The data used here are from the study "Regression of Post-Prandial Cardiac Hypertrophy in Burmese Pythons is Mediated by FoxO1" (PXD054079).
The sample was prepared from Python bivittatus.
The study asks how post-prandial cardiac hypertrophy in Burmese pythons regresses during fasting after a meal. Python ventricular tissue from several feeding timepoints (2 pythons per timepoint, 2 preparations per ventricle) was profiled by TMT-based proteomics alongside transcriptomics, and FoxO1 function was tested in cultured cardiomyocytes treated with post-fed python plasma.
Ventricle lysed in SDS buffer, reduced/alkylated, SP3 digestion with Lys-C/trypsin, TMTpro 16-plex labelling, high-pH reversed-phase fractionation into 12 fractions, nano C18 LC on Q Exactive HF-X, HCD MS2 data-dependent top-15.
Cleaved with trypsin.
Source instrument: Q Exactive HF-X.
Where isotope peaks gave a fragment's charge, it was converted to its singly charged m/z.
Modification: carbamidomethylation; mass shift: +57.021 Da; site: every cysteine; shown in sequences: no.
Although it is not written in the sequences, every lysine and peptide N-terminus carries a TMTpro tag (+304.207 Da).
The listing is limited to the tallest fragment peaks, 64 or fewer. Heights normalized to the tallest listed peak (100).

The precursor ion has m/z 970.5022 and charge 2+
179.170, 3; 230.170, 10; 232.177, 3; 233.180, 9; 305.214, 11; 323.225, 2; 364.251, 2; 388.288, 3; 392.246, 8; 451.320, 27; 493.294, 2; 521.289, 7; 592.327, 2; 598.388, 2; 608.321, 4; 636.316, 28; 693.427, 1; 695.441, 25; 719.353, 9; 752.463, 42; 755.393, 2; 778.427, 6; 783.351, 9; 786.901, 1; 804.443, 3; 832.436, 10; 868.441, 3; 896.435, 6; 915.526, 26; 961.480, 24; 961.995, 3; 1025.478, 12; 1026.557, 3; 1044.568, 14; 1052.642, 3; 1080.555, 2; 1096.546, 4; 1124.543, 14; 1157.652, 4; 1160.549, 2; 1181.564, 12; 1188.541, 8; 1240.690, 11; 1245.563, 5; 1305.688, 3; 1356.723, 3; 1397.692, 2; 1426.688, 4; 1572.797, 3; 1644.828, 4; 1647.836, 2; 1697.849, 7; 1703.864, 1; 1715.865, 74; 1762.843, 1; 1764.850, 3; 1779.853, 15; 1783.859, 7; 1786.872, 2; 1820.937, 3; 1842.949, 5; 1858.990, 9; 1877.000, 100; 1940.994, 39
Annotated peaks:
- 451.320: y1
- 598.388: y2
- 695.441: y3
- 752.463: y4
- 915.526: y5
- 1044.568: y6
- 1157.652: y7
- 392.246: b1
- 521.289: b2
- 636.316: b3
- 783.351: b4
- 896.435: b5
- 1025.478: b6
- 1188.541: b7
- 1245.563: b8
- 1026.557: y6-H2O
- 1240.690: y8-CH4SO
- 719.353: b4-CH4SO
- 832.436: b5-CH4SO
- 961.480: b6-CH4SO
- 1124.543: b7-CH4SO
- 1181.564: b8-CH4SO
- 364.251: a1
- 493.294: a2
- 608.321: a3
- 868.441: a5
- 1160.549: a7
- 961.995: precursor-NH3²⁺
- 305.214: cleaved tag
What it could be:
#1 SEDM(+15.99)IEYGPFK: 0.99
PTMs: oxidation on M4
Chemical formula: C75[13C]14H136N14[15N]4O27S
Share of listed intensity explained: 49%
Bond coverage: 10 of 10
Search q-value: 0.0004
From protein: Dolichyl-diphosphooligosaccharide--protein glycosyltransferase subunit 1 (RPN1, A0A9F2Q318)
Protein positions: 185-195
Measured neutral mass: 1938.990 Da
Order not fixed by the main ion series: none